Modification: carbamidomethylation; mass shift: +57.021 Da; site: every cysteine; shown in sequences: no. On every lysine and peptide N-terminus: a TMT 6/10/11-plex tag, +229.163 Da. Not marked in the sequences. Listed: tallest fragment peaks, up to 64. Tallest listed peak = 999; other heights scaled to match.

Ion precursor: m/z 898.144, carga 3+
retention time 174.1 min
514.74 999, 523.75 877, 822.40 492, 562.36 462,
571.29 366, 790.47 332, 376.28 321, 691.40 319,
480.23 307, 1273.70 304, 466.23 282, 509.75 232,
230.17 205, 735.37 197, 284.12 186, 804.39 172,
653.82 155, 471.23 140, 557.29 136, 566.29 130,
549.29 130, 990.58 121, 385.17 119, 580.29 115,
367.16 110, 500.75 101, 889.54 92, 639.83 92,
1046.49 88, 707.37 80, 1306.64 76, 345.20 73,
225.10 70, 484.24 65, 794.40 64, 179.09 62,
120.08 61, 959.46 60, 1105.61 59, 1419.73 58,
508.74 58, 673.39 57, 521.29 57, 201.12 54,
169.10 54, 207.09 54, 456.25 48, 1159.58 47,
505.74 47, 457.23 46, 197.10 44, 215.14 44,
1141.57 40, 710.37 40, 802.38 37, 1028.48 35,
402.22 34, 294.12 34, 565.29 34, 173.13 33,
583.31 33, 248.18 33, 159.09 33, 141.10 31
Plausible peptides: {"DGFWSHSIFLPADTVVEWK": "99%"}
PTMs: only the fixed ones; Bond coverage: 17 of 18; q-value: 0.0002; Source protein: Starch-binding domain-containing protein 1 (STBD1, O95210); Location: 304-322; Organism: Homo sapiens; Measured neutral mass: 2691.410 Da; Stretches of unproven order: P11-A12
What each peak is:
376.28,y1
562.36,y2
691.40,y3
790.47,y4
889.54,y5
990.58,y6
1105.61,y7
1273.70,y9
345.20,b1
402.22,b2
549.29,b3
735.37,b4
822.40,b5
959.46,b6
480.23,b6(2+)
1046.49,b7
523.75,b7(2+)
1159.58,b8
580.29,b8(2+)
1306.64,b9
653.82,b9(2+)
1419.73,b10
710.37,b10(2+)
673.39,y3-18
804.39,b5-18
471.23,b6-18(2+)
1028.48,b7-18
514.74,b7-18(2+)
1141.57,b8-18
571.29,b8-18(2+)
521.29,a3
707.37,a4
794.40,a5
141.10,internal PA-28
169.10,internal PA
173.13,internal SI-28
197.10,internal SH-28
201.12,internal SI
207.09,internal SH-18
225.10,internal SH
284.12,internal PAD
385.17,internal PADT
484.24,internal PADTV
583.31,internal PADTVV
120.08,imm. F
159.09,imm. W
230.17,cleaved tag

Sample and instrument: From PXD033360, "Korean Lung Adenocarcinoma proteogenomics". Biological source: Homo sapiens. Experimental condition: material: lung tissue; clinical group: never-smoker lung adenocarcinoma without EGFR or ALK alteration; extract: tryptic peptides, high-pH reversed-phase fraction, global proteome; fraction: 9. Proteolytic enzyme: trypsin. Recorded with HCD fragmentation (instrument: Q Exactive).